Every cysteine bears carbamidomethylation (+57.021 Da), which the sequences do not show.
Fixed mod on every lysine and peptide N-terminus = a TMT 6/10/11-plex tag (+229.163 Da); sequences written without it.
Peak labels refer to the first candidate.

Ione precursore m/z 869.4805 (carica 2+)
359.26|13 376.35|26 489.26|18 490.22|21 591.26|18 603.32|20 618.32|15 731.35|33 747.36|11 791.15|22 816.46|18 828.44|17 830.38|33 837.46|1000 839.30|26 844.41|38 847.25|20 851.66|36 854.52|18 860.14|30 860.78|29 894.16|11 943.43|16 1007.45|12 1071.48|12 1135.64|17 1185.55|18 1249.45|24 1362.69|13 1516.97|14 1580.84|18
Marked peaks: 376.35 = y1 +K; 618.32 = y3 +EI; 747.36 = y4 +E; 490.22 = b2 +EM; 603.32 = b3 +L; 731.35 = b4 +Q; 844.41 = b5 +I; 1249.45 = b8 +M[Oxidation]EE
Interpretation: EMLQIM[Oxidation]EEIK - highly likely, 90%
Theoretical neutral mass: 1736.9458 Da
Intensity explained: 12%
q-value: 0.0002
Protein: Alanine--glyoxylate aminotransferase (Agxt, O35423)
Organism: Mus musculus
Measured neutral mass: 1736.946 Da
Residues whose order the peaks leave open: E1-M2

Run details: The sample originates from Mus musculus. Recorded for this sample: material: liver; strain: Collaborative Cross inbred strains (mixed); mixed: 10 Collaborative Cross mice of both sexes plus pooled reference channel. Enzyme used for proteolysis: trypsin. Run on Orbitrap Fusion Lumos, fragmented with CID. The fragment scans are low resolution (about ±0.5 m/z).